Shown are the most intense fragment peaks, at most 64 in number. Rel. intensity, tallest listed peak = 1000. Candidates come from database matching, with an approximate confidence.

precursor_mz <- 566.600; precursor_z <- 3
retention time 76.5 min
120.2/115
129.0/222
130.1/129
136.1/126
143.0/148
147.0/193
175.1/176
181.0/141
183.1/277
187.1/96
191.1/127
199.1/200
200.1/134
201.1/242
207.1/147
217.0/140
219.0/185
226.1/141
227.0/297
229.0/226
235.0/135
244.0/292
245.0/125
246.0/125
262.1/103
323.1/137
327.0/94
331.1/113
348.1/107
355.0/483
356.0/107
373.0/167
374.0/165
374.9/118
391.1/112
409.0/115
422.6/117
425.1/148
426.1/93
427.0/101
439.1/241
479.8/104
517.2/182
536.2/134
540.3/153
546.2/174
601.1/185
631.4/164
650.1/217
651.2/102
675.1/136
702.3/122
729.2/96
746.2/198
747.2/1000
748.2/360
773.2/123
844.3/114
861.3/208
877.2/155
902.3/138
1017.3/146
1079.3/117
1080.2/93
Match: EDQVFSMNPPKYDK
Probability correct: 99%
Mods: none
Calculated monoisotopic mass: 1696.7767 Da
Explained intensity: 30%
Cleavages seen: 8 of 13
Protein: Myosin-4 (MYH4, Q9Y623)
Location: 74-87
Ion assignments: 147.0 is y1, 244.0 is y2-H2O, 262.1 is y2, 373.0 is b3, 425.1 is y3, 540.3 is y9^2+, 601.1 is b5-H2O, 650.1 is y5, 651.2 is y5 M+1, 747.2 is y6, 748.2 is y6 M+1, 861.3 is y7, 1079.3 is y9, 1080.2 is y9 M+1

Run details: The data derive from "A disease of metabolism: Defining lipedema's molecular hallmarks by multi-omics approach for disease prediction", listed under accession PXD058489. Origin (species): Homo sapiens. Protein digestion was performed with trypsin. Mass spectrometer: Orbitrap Fusion Lumos. Fragment masses are of low resolution, good to about 0.5 m/z.